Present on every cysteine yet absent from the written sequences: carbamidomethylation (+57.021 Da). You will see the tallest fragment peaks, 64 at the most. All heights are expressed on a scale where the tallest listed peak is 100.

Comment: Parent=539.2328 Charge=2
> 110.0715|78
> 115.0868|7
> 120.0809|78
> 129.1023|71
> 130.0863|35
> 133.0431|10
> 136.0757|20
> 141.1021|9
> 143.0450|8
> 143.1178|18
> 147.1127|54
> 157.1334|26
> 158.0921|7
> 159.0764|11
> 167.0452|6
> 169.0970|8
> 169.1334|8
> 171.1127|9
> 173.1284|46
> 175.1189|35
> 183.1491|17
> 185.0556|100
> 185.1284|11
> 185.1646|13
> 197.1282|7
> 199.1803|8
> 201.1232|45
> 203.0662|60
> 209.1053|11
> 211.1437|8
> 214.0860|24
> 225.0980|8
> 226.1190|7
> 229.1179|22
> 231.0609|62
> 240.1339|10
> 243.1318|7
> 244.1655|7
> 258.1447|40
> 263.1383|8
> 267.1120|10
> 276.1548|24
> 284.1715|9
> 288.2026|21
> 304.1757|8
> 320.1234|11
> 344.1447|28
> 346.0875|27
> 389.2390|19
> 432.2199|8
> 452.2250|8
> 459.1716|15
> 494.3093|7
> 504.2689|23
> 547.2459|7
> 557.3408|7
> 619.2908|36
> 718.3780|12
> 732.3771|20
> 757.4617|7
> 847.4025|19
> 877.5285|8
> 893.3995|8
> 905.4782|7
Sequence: DDDLDDLEK - 0.99
Mods: none
Elemental formula: C43H68N10O22
Monoisotopic mass: 1076.4510 Da
Error: +0.1 ppm
Matched intensity: 39%
Cleavages seen: 7 of 8
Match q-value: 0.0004
Observed mass: 1076.451 Da
Order not fixed by the main ion series: none
Annotation:
> 110.0715|78 = unassigned
> 115.0868|7 = unassigned
> 120.0809|78 = unassigned
> 129.1023|71 = y1-H2O+
> 130.0863|35 = y1-NH3+
> 133.0431|10 = unassigned
> 136.0757|20 = unassigned
> 141.1021|9 = unassigned
> 143.0450|8 = unassigned
> 143.1178|18 = unassigned
> 147.1127|54 = y1+
> 157.1334|26 = unassigned
> 158.0921|7 = unassigned
> 159.0764|11 = unassigned
> 167.0452|6 = unassigned
> 169.0970|8 = unassigned
> 169.1334|8 = unassigned
> 171.1127|9 = unassigned
> 173.1284|46 = unassigned
> 175.1189|35 = unassigned
> 183.1491|17 = unassigned
> 185.0556|100 = unassigned
> 185.1284|11 = unassigned
> 185.1646|13 = unassigned
> 197.1282|7 = unassigned
> 199.1803|8 = unassigned
> 201.1232|45 = unassigned
> 203.0662|60 = a2+
> 209.1053|11 = unassigned
> 211.1437|8 = unassigned
> 214.0860|24 = unassigned
> 225.0980|8 = unassigned
> 226.1190|7 = unassigned
> 229.1179|22 = unassigned
> 231.0609|62 = b2+
> 240.1339|10 = unassigned
> 243.1318|7 = unassigned
> 244.1655|7 = unassigned
> 258.1447|40 = y2-H2O+
> 263.1383|8 = unassigned
> 267.1120|10 = unassigned
> 276.1548|24 = y2+
> 284.1715|9 = unassigned
> 288.2026|21 = unassigned
> 304.1757|8 = unassigned
> 320.1234|11 = unassigned
> 344.1447|28 = int(DDL)
> 346.0875|27 = b3+
> 389.2390|19 = y3+
> 432.2199|8 = unassigned
> 452.2250|8 = unassigned
> 459.1716|15 = b4+
> 494.3093|7 = unassigned
> 504.2689|23 = y4+
> 547.2459|7 = unassigned
> 557.3408|7 = unassigned
> 619.2908|36 = y5+
> 718.3780|12 = unassigned
> 732.3771|20 = y6+
> 757.4617|7 = unassigned
> 847.4025|19 = y7+
> 877.5285|8 = unassigned
> 893.3995|8 = unassigned
> 905.4782|7 = unassigned

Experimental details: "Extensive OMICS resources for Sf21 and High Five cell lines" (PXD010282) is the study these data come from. The study's record names Spodoptera frugiperda and Trichoplusia ni. Peptides were generated by digestion with trypsin. Charge deconvolution was applied to those fragments whose charge was readable.